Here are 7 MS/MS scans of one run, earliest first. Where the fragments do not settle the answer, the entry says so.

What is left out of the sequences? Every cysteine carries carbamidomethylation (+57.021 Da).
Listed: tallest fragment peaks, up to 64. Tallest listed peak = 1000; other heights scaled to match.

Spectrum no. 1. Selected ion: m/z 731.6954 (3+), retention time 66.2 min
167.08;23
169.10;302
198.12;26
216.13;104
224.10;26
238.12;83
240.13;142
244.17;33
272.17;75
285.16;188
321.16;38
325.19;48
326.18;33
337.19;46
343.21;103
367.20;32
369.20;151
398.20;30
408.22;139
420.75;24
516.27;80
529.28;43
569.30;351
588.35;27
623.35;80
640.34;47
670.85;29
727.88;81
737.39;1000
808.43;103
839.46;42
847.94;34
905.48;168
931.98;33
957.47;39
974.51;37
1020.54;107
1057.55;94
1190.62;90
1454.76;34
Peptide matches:
1. SKPAPAAPASAATS(ph)PAPAPEAPR (0.90)
2. SKPAPAAPASAAT(ph)SPAPAPEAPR (0.10)
The fragments leave the site open.
Molecular formula: C92H150N27O33P
Monoisotopic mass: 2192.0627 Da
Bonds covered: 10 of 22
Source protein: Microtubule-associated protein homolog maph-1.1 (maph-1.1, P91859)
Ions assigned, assuming the first:
167.08;23 ?
169.10;302 internal PA
198.12;26 b2-H2O
216.13;104 b2
224.10;26 ?
238.12;83 ?
240.13;142 internal APA
244.17;33 ?
272.17;75 y2
285.16;188 y5 2+
321.16;38 ?
325.19;48 ?
326.18;33 y3-NH3
337.19;46 internal PAPA
343.21;103 y3
367.20;32 b4-NH3
369.20;151 y7 2+
398.20;30 internal PASAA
408.22;139 internal PAPAA
420.75;24 ?
516.27;80 ?
529.28;43 ?
569.30;351 y5
588.35;27 ?
623.35;80 b7
640.34;47 y6
670.85;29 ?
727.88;81 ?
737.39;1000 y7
808.43;103 y8
839.46;42 ?
847.94;34 ?
905.48;168 y9
931.98;33 ?
957.47;39 ?
974.51;37 y10-H3PO4
1020.54;107 b12
1057.55;94 ?
1190.62;90 b14-H3PO4
1454.76;34 ?

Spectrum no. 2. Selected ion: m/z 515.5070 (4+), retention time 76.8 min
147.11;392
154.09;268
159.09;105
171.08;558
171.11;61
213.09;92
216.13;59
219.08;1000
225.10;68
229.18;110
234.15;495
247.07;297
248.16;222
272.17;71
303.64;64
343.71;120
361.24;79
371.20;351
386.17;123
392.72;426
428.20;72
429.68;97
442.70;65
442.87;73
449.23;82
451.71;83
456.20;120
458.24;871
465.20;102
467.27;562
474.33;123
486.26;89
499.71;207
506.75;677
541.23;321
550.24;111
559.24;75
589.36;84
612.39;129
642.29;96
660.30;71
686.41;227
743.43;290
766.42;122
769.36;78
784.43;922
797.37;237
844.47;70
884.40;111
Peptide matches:
1. NRS(ph)PVHSASTPTGPDLLTK isolated at M+1 (0.95)
Molecular formula: C84H141N26O32P
Monoisotopic mass: 2056.9943 Da
Bonds covered: 12 of 18
Source protein: Rab GTPase-activating protein tbc-11 (tbc-11, H2KZZ6)
Ions assigned:
147.11;392 y1
154.09;268 ?
159.09;105 ?
171.08;558 ?
171.11;61 ?
213.09;92 ?
216.13;59 ?
219.08;1000 ?
225.10;68 ?
229.18;110 ?
234.15;495 ?
247.07;297 ?
248.16;222 y2
272.17;71 ?
303.64;64 ?
343.71;120 y6 2+
361.24;79 y3
371.20;351 ?
386.17;123 b6 2+
392.72;426 ?
428.20;72 ?
429.68;97 b7 2+
442.70;65 ?
442.87;73 ?
449.23;82 ?
451.71;83 ?
456.20;120 b8-H2O 2+
458.24;871 ?
465.20;102 b8 2+
467.27;562 ?
474.33;123 y4
486.26;89 ?
499.71;207 b9-H2O 2+
506.75;677 ?
541.23;321 ?
550.24;111 b10-H2O 2+
559.24;75 b10 2+
589.36;84 y5
612.39;129 ?
642.29;96 ?
660.30;71 ?
686.41;227 y6
743.43;290 y7
766.42;122 ?
769.36;78 ?
784.43;922 ?
797.37;237 ?
844.47;70 y8
884.40;111 ?

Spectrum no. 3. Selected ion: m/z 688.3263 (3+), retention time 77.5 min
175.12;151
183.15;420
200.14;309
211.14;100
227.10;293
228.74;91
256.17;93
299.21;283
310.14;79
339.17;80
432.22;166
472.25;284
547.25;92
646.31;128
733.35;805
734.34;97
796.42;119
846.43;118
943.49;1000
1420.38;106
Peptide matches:
1. AKVPESTT(ph)PEPLSVDQER (0.65)
2. AKVPEST(ph)TPEPLSVDQER (0.15)
3. AKVPES(ph)TTPEPLSVDQER (0.15)
The fragments leave the site open.
Source protein: Dynein heavy chain 1, axonemal (CELE_Y77E11A.7, U4PEX3)
Ions assigned, assuming the first:
175.12;151 y1
183.15;420 internal PL-CO
200.14;309 b2
211.14;100 internal PL
227.10;293 internal PE
228.74;91 ?
256.17;93 ?
299.21;283 b3
310.14;79 ?
339.17;80 ?
432.22;166 y3
472.25;284 y8 2+
547.25;92 y4
646.31;128 y5
733.35;805 y6
734.34;97 ?
796.42;119 b8-H3PO4
846.43;118 y7
943.49;1000 y8
1420.38;106 ?

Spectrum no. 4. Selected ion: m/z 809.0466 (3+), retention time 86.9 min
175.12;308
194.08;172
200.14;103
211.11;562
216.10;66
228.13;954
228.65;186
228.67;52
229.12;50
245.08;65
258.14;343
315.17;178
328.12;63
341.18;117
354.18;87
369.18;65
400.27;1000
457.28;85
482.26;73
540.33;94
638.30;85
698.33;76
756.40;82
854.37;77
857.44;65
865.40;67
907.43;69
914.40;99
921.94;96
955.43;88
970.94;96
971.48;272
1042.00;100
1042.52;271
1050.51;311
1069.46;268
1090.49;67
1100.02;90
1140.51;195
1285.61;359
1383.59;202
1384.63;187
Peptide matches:
1. VQSGILDETVNEANTSEGT(ph)PKR (0.98)
Molecular formula: C96H162N29O42P
Monoisotopic mass: 2424.1170 Da
Bonds covered: 12 of 21
Source protein: Phospholipase (pld-1, G5EDU3)
Ions assigned:
175.12;308 y1
194.08;172 ?
200.14;103 a2
211.11;562 b2-NH3
216.10;66 internal QS
228.13;954 b2
228.65;186 ?
228.67;52 ?
229.12;50 internal LD
245.08;65 internal DE
258.14;343 internal SGI
315.17;178 b3
328.12;63 ?
341.18;117 ?
354.18;87 b4-H2O
369.18;65 ?
400.27;1000 y3
457.28;85 ?
482.26;73 ?
540.33;94 y5-H3PO4
638.30;85 y5
698.33;76 ?
756.40;82 y7-H3PO4
854.37;77 y7
857.44;65 y8-H3PO4
865.40;67 y16-H3PO4 2+
907.43;69 ?
914.40;99 y16 2+
921.94;96 y17-H3PO4 2+
955.43;88 y8
970.94;96 y17 2+
971.48;272 y9-H3PO4
1042.00;100 ?
1042.52;271 b10
1050.51;311 y20-H3PO4 2+
1069.46;268 y9
1090.49;67 y20-H2O 2+
1100.02;90 ?
1140.51;195 y10
1285.61;359 b12
1383.59;202 y12
1384.63;187 ?

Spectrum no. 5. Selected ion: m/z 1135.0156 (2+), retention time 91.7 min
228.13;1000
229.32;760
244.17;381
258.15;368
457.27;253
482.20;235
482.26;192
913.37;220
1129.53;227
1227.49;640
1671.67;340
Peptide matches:
1. VQSGILDETVNEANTSEGT(ph)PK (0.85)
2. none of these (0.15)
Molecular formula: C90H150N25O41P
Monoisotopic mass: 2268.0159 Da
Bonds covered: 6 of 20
Source protein: Phospholipase (pld-1, G5EDU3)
Ions assigned:
228.13;1000 b2
229.32;760 ?
244.17;381 y2
258.15;368 internal SGI
457.27;253 ?
482.20;235 y4
482.26;192 ?
913.37;220 y8
1129.53;227 ?
1227.49;640 y11
1671.67;340 y15

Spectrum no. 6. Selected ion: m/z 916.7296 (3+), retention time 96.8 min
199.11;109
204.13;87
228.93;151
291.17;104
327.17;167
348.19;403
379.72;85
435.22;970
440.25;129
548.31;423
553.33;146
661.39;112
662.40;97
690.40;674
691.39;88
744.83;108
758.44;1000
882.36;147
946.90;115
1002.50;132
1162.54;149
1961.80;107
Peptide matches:
1. PTQLLHPT(ph)GDDESDCDEPLLSGSGK (0.60)
2. PTQLLHPTGDDES(ph)DCDEPLLSGSGK (0.35)
The fragments leave the site open.
Source protein: Rab GTPase-activating protein tbc-11 (tbc-11, H2KZZ6)
Ions assigned, assuming the first:
199.11;109 b2
204.13;87 y2
228.93;151 ?
291.17;104 y3
327.17;167 b3
348.19;403 y4
379.72;85 y8 2+
435.22;970 y5
440.25;129 b4
548.31;423 y6
553.33;146 b5
661.39;112 y7
662.40;97 a6
690.40;674 b6
691.39;88 ?
744.83;108 b14-H3PO4 2+
758.44;1000 y8
882.36;147 b16-H3PO4 2+
946.90;115 b17-H3PO4 2+
1002.50;132 y10
1162.54;149 y11
1961.80;107 ?

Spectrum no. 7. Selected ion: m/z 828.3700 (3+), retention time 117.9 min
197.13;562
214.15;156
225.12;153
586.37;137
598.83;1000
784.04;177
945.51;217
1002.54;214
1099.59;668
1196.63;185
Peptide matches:
1. QIEDDSETSTT(ph)PPGPFDANLLR (0.15)
2. QIEDDS(ph)ETSTTPPGPFDANLLR (0.15)
3. QIEDDSETS(ph)TTPPGPFDANLLR (0.10)
4. QIEDDSET(ph)STTPPGPFDANLLR (0.10)
5. none of these (0.50)
The fragments leave the site open.
Ions assigned, assuming the first:
197.13;562 ?
214.15;156 a2
225.12;153 b2-NH3
586.37;137 y5
598.83;1000 y11 2+
784.04;177 ?
945.51;217 y8
1002.54;214 y9
1099.59;668 y10
1196.63;185 y11

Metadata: The origin of the sample is Caenorhabditis elegans. Sample details: material: whole animals, neuronal proteins labelled by TurboID; genotype: pan-neuronal pkc-1(A160E) gain of function; pan-neuronal TurboID; time: young adult; extract: streptavidin-enriched proteins, phosphopeptides. Digestion: trypsin. Tandem mass spectra were obtained on Q Exactive HF by means of HCD fragmentation.